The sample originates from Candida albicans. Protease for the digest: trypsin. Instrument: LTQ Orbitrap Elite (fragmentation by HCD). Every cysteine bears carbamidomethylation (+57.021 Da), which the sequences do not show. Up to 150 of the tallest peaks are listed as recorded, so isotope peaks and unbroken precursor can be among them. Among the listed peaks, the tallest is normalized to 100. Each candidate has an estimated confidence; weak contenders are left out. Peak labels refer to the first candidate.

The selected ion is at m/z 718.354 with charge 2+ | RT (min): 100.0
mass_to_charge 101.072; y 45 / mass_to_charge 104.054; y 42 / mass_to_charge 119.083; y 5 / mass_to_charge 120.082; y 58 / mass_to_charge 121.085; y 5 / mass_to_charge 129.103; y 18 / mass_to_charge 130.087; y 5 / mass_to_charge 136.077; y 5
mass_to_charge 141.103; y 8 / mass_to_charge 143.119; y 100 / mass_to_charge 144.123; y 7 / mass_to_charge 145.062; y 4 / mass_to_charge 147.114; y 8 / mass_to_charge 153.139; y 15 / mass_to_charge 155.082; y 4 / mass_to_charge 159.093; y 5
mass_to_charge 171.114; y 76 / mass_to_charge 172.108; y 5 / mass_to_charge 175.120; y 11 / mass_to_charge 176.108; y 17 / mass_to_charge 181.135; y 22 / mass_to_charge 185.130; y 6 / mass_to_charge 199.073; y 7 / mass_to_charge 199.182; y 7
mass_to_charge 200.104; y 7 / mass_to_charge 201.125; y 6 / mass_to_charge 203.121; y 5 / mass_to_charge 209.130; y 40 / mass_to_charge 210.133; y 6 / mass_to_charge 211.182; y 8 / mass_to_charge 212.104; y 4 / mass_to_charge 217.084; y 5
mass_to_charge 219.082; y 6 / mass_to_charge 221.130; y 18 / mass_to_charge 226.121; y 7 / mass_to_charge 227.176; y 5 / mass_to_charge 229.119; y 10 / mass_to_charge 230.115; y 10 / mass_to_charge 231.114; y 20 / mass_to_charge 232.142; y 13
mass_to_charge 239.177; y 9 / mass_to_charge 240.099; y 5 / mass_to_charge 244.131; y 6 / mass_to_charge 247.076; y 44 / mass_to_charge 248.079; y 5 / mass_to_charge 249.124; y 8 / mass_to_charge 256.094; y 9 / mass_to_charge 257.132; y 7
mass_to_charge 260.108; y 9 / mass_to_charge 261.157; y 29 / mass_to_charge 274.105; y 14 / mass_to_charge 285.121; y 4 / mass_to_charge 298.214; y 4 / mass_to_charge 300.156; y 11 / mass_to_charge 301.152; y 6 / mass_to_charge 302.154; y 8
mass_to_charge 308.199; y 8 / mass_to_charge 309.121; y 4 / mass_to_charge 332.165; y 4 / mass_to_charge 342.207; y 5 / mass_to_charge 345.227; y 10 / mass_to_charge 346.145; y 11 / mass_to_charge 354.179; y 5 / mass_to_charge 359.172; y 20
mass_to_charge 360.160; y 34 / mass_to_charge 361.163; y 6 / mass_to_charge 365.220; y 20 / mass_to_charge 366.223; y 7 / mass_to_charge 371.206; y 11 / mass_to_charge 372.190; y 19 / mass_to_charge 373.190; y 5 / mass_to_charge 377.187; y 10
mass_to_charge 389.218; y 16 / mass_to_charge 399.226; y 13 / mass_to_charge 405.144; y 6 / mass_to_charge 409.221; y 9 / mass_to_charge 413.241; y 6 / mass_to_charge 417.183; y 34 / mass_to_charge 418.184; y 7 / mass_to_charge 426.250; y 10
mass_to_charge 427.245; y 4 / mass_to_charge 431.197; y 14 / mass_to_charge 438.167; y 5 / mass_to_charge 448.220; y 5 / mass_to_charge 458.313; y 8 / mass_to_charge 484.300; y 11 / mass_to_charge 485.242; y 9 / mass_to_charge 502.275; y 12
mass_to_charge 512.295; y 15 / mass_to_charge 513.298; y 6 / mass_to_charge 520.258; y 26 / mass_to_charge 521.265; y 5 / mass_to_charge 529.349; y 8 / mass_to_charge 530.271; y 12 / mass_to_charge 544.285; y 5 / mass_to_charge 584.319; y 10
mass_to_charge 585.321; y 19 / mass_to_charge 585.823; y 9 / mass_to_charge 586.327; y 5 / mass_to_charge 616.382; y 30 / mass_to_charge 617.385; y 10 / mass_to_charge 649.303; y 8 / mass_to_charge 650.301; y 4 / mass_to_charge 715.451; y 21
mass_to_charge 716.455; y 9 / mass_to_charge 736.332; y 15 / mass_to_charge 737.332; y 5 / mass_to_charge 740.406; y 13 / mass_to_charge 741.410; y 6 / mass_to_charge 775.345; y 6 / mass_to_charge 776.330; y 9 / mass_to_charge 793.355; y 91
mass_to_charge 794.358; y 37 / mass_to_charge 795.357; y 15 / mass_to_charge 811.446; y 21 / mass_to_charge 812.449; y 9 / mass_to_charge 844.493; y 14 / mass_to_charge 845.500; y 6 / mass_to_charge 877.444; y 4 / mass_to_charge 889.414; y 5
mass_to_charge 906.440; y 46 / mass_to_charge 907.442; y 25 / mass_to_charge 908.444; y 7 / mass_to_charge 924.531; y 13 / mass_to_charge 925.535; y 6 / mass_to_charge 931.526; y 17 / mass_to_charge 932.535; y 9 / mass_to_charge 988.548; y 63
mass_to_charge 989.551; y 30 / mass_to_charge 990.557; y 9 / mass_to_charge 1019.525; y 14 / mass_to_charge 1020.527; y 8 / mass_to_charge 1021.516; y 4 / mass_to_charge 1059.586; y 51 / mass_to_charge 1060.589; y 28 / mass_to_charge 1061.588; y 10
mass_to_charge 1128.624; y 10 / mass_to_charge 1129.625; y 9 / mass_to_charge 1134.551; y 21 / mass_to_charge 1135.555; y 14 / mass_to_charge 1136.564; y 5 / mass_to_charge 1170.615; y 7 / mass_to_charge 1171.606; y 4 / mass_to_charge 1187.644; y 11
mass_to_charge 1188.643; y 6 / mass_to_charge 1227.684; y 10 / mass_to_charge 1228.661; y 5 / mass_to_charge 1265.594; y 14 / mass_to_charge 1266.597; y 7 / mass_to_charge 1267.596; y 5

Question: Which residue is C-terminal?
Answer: K, that is, lysine.

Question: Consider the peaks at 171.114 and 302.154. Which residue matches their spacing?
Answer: The gap amounts to 131.040; the matching residue is methionine (M) at residue mass 131.040.

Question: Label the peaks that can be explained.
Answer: 147.114: y1+ +K, 261.157: y2+ +N, 389.218: y3+ +Q, 520.258: y4+ +M, 649.303: y5+ +E, 736.332: y6+ +S, 793.355: y7+ +G, 906.440: y8+ +L, 1019.525: y9+ +L, 1134.551: y10+ +D, 1265.594: y11+ +M, 171.114: b2+ +AV, 302.154: b3+ +M, 417.183: b4+ +D, 530.271: b5+ +L, 129.103: y1-H2O+, 130.087: y1-NH3+, 244.131: y2-NH3+, 371.206: y3-H2O+, 372.190: y3-NH3+, 360.160: y6-NH3++, 775.345: y7-H2O+, 776.330: y7-NH3+, 889.414: y8-NH3+, 143.119: a2+, 502.275: a5+, 256.094: GSE-H2O internal, 274.105: GSE internal, 342.207: DLL internal, 346.145: VMD internal, 399.226: DLLG internal, 405.144: GSEM internal, 101.072: imm Q, 104.054: imm M, 144.123: a2+ isotope, 373.190: y3-NH3+ isotope, 418.184: b4+ isotope, 521.265: y4+ isotope, 650.301: y5+ isotope, 737.332: y6+ isotope, 794.358: y7+ isotope, 795.357: y7+ 2nd isotope, 907.442: y8+ isotope, 908.444: y8+ 2nd isotope, 1020.527: y9+ isotope, 1135.555: y10+ isotope, 1136.564: y10+ 2nd isotope, 1266.597: y11+ isotope, 1267.596: y11+ 2nd isotope

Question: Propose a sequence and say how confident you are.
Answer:
1) AVMDLLGSEMQNK (prob. 0.99)

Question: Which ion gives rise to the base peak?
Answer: m/z 143.119 is assigned as a2+, that is, the first 2 residues (AV), charge 1+, minus CO.

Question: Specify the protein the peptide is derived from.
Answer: Serine hydroxymethyltransferase, mitochondrial (SHM1, O13425), residues 73 to 85; the same sequence is also encoded elsewhere (other genes: 1).

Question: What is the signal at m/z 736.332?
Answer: m/z 736.332 is due to y6+, that is, the last 6 residues (SEMQNK), charge 1+.